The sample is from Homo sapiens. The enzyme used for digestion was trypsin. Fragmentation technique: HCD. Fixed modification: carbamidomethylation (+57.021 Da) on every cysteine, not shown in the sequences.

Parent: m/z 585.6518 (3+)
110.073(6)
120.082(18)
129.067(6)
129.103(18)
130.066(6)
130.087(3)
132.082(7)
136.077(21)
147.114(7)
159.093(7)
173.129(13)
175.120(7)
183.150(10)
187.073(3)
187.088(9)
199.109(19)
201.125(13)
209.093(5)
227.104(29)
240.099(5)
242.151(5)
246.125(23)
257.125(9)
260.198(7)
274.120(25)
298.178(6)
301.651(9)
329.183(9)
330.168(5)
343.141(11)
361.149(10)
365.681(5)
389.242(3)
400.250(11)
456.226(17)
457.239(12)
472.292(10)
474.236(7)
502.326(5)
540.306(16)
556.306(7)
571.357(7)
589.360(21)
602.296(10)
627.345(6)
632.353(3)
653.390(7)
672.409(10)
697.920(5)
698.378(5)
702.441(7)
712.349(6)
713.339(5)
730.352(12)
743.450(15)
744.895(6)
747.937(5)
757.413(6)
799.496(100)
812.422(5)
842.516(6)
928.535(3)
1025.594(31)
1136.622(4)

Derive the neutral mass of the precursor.
From (m/z − 1.00728) × 3 we get 1753.934 Da.

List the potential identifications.
SWSLQQPEPISLELK
Posterior probability: 0.99

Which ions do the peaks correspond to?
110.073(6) [unknown]
120.082(18) [unknown]
129.067(6) [unknown]
129.103(18) [y1-H2O]
130.066(6) [unknown]
130.087(3) [y1-NH3]
132.082(7) [unknown]
136.077(21) [unknown]
147.114(7) [y1]
159.093(7) [W immonium]
173.129(13) [internal SL-CO]
175.120(7) [unknown]
183.150(10) [unknown]
187.073(3) [unknown]
187.088(9) [unknown]
199.109(19) [internal PE-CO]
201.125(13) [internal SL]
209.093(5) [internal PE-H2O]
227.104(29) [internal PE]
240.099(5) [unknown]
242.151(5) [internal LQ]
246.125(23) [a2]
257.125(9) [internal QQ]
260.198(7) [y2]
274.120(25) [b2]
298.178(6) [internal PIS]
301.651(9) [unknown]
329.183(9) [internal SLQ]
330.168(5) [internal SLE]
343.141(11) [b3-H2O]
361.149(10) [b3]
365.681(5) [unknown]
389.242(3) [y3]
400.250(11) [y7++]
456.226(17) [b4-H2O]
457.239(12) [internal SLQQ]
472.292(10) [unknown]
474.236(7) [b4]
502.326(5) [y4]
540.306(16) [internal PISLE]
556.306(7) [unknown]
571.357(7) [unknown]
589.360(21) [y5]
602.296(10) [b5]
627.345(6) [unknown]
632.353(3) [y11-H2O++]
653.390(7) [internal PISLEL]
672.409(10) [unknown]
697.920(5) [unknown]
698.378(5) [unknown]
702.441(7) [y6]
712.349(6) [b6-H2O]
713.339(5) [b6-NH3]
730.352(12) [b6]
743.450(15) [unknown]
744.895(6) [unknown]
747.937(5) [unknown]
757.413(6) [unknown]
799.496(100) [y7]
812.422(5) [unknown]
842.516(6) [unknown]
928.535(3) [y8]
1025.594(31) [y9]
1136.622(4) [y10-NH3]

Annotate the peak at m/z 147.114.
For m/z 147.114, the assignment is y1: the last residue (K), charge 1+.

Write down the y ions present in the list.
y1, y2, y3, y4, y5, y6, y7, y8 and y9.

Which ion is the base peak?
m/z 799.496 is identified as y7, representing the last 7 residues (PISLELK), charge 1+.

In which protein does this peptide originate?
E3 ubiquitin-protein ligase TRIM68 (TRIM68, Q6AZZ1), residues 272 to 286.